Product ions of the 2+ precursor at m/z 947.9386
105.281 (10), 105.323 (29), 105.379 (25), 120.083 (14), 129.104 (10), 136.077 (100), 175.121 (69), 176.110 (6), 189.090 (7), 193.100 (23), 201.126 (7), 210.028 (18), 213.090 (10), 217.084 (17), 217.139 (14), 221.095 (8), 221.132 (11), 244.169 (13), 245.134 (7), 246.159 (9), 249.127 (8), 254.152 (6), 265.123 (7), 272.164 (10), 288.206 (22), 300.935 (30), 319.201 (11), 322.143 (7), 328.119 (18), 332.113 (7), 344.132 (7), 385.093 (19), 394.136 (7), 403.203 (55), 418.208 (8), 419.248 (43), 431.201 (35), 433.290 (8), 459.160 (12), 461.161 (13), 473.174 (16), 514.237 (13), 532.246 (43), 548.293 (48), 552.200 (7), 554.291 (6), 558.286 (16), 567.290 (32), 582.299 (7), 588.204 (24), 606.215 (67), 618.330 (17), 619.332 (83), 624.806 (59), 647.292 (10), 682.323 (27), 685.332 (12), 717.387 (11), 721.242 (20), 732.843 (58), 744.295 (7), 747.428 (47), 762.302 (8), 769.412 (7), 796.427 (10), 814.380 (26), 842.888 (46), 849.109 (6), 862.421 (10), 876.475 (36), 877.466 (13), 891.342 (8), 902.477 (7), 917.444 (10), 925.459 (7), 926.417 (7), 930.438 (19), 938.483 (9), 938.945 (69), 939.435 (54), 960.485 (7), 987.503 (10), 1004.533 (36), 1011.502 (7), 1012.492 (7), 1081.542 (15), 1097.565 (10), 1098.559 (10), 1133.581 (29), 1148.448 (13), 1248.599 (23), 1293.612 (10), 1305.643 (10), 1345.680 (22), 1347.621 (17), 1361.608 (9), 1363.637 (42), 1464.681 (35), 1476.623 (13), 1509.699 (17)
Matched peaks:
y1 +R 175.121
y2 +I 288.206
y3 +M 419.248
y4 +E 548.293
y5 +A 619.332
y6 +K 747.428
y7 +E 876.475
y8 +Q 1004.533
y9 +E 1133.581
y9^2 567.290
y10 +D 1248.599
y10^2 624.806
y11 +D 1363.637
y11^2 682.323
y12 +T 1464.681
y12^2 732.843
y13^2 +Y 814.380
y14^2 +G 842.888
b4 431.201
b5 +T 532.246
b7 +DD 762.302
b8 +E 891.342
b10 +QE 1148.448
b13 +KAE 1476.623
y8-NH3 987.503
y9-H2O^2 558.286
b2-H2O 193.100
b5-H2O 514.237
b7-H2O 744.295
a4 403.203
precursor-H2O^2 938.945
precursor-NH3^2 939.435
int TD-CO 189.090
int TD 217.084
int MI-CO 217.139
int GY 221.095
int MI 245.134
int YT 265.123
int GYT 322.143
int TDD 332.113
imm Y 136.077
Best candidate: [-17.0265]-QVGYTDDEQEKAEMIR [99%]
Chemical formula: C79H123N21O31S
Theoretical neutral mass: 1893.8415 Da
Error: +11.2 ppm
Protein match: Glycoside hydrolase family 65 protein (KII88_08555, A0AB35G164)
Protein positions: 530-545
Order not shown by the fragments: Q1-V2

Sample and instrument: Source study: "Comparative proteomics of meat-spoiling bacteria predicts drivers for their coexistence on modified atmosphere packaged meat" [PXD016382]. Conditions of this sample: material: bacterial cells; medium: meat simulation medium; time: exponential growth phase. The digest was prepared with trypsin. Spectra were acquired by HCD fragmentation; the instrument was Q Exactive HF-X.